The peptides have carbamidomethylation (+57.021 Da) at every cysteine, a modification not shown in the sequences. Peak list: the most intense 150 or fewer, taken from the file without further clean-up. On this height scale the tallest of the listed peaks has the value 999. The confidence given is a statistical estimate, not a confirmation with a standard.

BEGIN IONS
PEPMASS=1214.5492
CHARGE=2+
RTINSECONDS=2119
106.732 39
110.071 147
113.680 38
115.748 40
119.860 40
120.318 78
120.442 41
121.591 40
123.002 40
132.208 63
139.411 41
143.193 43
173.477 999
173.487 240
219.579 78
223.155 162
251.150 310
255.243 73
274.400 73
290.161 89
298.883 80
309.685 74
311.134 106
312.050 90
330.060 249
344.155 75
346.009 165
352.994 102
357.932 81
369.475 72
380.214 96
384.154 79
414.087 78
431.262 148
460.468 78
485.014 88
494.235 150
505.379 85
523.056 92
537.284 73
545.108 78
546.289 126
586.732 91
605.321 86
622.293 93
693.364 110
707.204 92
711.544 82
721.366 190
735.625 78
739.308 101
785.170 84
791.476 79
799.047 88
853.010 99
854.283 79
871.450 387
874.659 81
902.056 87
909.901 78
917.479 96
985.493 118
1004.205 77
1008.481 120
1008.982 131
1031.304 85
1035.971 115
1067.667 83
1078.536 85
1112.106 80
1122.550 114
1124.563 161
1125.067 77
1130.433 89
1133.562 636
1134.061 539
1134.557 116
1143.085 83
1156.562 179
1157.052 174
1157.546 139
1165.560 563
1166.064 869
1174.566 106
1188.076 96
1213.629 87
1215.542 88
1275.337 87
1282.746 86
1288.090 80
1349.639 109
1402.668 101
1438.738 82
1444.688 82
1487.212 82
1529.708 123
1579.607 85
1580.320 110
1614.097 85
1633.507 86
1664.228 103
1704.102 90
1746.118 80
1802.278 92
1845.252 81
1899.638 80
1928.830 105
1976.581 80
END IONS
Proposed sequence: HLGADAGVM[Oxidation]ISAS[Phospho]HNPVEDNGIK - 0.50; or HLGADAGVM[Oxidation]IS[Phospho]ASHNPVEDNGIK - 0.45
Source protein: Phosphoglucosamine mutase (glmM, T0BYT8)
Species: Alicyclobacillus acidoterrestris
Explained peaks (first sequence):
ion	m/z
precursor-H3PO4++ isotope	1166.064
precursor-H3PO4++	1165.560
y(8)+	871.450
b(2)+	251.150
b(8)+	721.366
a(2)+	223.155
b(5)+	494.235
y(4)+	431.262
immonium H	110.071
y(5)+	546.289
y(9)+	985.493
b(21)-H3PO4++	1035.971
y(10)+	1122.550
a(8)+	693.364
y(13)-H3PO4+	1349.639
b(10)-CH4SO+	917.479
b(7)+	622.293
b(3)-H2O+	290.161

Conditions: The sample is from Alicyclobacillus acidoterrestris. Conditions of this sample: material: cells; medium: AAM medium. The proteins had been digested by trypsin. Acquisition: HCD on Q Exactive HF.